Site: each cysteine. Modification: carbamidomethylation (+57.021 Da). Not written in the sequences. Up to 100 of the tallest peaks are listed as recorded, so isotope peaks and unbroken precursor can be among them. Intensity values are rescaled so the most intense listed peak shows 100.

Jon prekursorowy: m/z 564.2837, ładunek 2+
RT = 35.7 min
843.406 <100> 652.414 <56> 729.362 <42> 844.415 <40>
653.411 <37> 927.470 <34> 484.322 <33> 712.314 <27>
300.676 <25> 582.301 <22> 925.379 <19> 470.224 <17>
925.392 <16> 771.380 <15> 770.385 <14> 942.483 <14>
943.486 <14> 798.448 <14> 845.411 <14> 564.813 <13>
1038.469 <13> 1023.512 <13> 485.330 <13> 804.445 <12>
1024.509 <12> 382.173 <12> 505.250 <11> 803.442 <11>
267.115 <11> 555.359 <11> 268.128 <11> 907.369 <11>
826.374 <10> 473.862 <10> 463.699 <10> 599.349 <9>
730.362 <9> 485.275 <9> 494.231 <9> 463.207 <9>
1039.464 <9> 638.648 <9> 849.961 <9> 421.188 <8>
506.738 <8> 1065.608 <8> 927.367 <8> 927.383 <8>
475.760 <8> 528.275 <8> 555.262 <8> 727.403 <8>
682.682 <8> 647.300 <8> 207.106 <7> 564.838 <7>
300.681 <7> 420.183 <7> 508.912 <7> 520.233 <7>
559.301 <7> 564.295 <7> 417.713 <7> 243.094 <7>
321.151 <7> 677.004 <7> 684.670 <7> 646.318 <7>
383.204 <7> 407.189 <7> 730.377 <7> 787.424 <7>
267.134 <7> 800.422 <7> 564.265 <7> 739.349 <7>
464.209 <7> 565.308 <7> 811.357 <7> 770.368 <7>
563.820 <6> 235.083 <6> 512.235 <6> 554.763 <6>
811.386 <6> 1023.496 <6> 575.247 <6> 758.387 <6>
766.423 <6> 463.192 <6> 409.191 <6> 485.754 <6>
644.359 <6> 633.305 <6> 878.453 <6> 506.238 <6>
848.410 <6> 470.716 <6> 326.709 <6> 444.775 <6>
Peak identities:
m/z 383.204: y3 +NHL
m/z 582.301: y5 +AQ
m/z 729.362: y6 +F
m/z 843.406: y7 +N
m/z 942.483: y8 +V
m/z 494.231: y4-NH3
m/z 826.374: y7-NH3
m/z 268.128: b3-NH3
m/z 382.173: b4-NH3
m/z 730.362: y6 13C
m/z 844.415: y7 13C
m/z 943.486: y8 13C
Best match: NAVNFAQNHL (prob. 0.99)
Modified residues: none | Formula: C49H74N16O15 | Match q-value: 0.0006 | Precursor neutral mass: 1126.553 Da | Order not fixed by the main ion series: N1-A2, A6-Q7, N8-L10

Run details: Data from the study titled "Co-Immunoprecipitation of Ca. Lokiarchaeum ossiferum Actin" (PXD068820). Sample species: Candidatus Lokiarchaeum ossiferum. Sample details: material: formaldehyde-crosslinked cell lysate; treatment: IgG beads (control); extract: immunoprecipitation, on-bead digest. Peptides were produced with trypsin as the protease. Measured on timsTOF HT.